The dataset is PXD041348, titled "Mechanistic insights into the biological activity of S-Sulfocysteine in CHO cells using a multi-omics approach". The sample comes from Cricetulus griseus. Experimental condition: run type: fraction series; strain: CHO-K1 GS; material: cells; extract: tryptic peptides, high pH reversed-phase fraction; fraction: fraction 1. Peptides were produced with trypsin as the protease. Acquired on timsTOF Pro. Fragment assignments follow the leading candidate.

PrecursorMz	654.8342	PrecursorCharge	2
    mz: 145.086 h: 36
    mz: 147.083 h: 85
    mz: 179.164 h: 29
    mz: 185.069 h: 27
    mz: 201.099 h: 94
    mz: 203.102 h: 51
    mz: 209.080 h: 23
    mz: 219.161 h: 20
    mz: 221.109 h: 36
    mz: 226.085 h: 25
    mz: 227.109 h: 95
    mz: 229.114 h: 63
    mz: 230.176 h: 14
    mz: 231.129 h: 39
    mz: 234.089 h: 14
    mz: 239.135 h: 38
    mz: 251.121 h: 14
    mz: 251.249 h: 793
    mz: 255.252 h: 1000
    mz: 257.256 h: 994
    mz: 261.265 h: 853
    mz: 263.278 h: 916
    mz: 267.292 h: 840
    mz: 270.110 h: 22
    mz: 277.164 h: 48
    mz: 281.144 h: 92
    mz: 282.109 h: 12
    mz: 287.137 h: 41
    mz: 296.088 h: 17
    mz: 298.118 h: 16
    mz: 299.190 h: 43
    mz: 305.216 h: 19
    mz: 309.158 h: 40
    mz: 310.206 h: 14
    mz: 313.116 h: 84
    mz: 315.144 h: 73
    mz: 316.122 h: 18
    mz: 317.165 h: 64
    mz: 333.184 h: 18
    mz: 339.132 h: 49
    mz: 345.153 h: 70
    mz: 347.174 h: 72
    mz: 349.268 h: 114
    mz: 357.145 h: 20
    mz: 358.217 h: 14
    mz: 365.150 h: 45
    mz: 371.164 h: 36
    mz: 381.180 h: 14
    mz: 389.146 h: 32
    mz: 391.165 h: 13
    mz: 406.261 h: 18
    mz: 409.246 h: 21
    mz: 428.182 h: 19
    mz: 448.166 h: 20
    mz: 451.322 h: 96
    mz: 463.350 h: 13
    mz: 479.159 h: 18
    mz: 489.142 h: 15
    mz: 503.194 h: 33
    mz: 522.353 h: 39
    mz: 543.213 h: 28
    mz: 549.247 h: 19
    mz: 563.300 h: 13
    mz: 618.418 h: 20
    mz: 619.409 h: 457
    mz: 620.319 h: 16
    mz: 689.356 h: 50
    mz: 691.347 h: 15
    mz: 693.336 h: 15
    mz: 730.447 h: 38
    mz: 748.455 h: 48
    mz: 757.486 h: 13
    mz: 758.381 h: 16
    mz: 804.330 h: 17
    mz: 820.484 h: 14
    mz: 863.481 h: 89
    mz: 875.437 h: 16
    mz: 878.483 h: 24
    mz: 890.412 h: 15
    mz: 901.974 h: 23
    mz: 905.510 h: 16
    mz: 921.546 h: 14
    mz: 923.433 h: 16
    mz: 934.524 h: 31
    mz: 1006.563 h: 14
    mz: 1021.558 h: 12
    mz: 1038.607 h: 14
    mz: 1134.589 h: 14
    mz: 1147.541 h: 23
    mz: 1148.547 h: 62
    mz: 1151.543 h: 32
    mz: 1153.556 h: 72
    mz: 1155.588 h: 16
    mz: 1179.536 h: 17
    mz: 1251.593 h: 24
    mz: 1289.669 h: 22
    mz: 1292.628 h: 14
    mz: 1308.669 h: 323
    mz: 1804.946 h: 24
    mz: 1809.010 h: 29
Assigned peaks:
  270.110 b3-18
  305.216 whole tag
  357.145 b4-18
  428.182 b5-18
  451.322 y1
  522.353 y2
  543.213 b6-18
  619.409 y3
  730.447 y4-18
  748.455 y4
  863.481 y5
  934.524 y6
  1021.558 y7
  1308.669 precursor
Matches:
1. (+42.01)-ASSSADEPAK(+304.21) [90%]
Modified residues: acetylation on the N-terminus and a TMTpro tag on K10 | Mass error: +0.7 ppm | Cleavages seen: 7 of 9 | Neutral mass: 1307.654 Da | Order not fixed by the main ion series: A1-S3